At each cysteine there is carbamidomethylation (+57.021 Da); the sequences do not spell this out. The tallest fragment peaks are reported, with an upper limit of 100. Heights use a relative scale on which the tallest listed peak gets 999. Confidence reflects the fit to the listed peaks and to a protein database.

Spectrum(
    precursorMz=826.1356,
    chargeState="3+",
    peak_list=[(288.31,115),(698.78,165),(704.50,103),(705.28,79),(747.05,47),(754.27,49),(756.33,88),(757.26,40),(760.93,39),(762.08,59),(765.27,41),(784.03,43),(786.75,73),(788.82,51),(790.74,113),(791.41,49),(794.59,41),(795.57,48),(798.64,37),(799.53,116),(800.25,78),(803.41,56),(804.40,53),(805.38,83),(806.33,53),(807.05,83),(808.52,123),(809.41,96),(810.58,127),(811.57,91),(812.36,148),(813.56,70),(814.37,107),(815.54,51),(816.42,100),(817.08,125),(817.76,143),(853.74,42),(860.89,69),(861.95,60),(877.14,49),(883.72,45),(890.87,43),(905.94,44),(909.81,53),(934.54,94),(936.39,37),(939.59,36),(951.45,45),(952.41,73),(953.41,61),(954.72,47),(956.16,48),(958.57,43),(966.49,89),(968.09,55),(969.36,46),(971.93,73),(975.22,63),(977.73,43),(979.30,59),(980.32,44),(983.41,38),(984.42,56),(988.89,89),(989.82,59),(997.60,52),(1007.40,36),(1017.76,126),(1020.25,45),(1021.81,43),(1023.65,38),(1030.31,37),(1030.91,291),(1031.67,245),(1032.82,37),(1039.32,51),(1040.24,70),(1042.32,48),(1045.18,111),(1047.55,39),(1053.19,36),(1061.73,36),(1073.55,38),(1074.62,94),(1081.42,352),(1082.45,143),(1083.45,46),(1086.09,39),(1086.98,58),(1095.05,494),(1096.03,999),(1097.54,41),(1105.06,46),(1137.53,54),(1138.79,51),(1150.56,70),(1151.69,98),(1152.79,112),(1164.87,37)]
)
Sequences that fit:
#1 [+42.0106]-AAQAVSLLREVARLEAPLEELR [0.99]
Mods: acetylation on the N-terminus | Elemental formula: C108H186N32O34 | Monoisotopic mass: 2475.3809 Da | Intensity explained: 26% | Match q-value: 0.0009 | Measured neutral mass: 2475.385 Da
Assigned peaks:
288.31	y2+
698.78	y12++ or y18+++
704.50	b13++
756.33	y6+
757.26	y6+ iso1
816.42	b15-H2O++
934.54	b9-H2O+
952.41	b9+
966.49	b18++
1030.91	b19++
1081.42	b10+
1082.45	b10+ iso1
1095.05	b20++
1151.69	b21++

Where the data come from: Organism(s): Mus musculus. Conditions of this sample: run type: fraction series; material: bone marrow-derived macrophage conditioned medium; medium: serum-free medium; time: 24 hours culture; extract: SDS-PAGE gel slices, in-gel trypsin digest. Protein digestion was performed with trypsin. Tandem mass spectra were obtained on LTQ Orbitrap. Fragment tolerance: 0.5 m/z.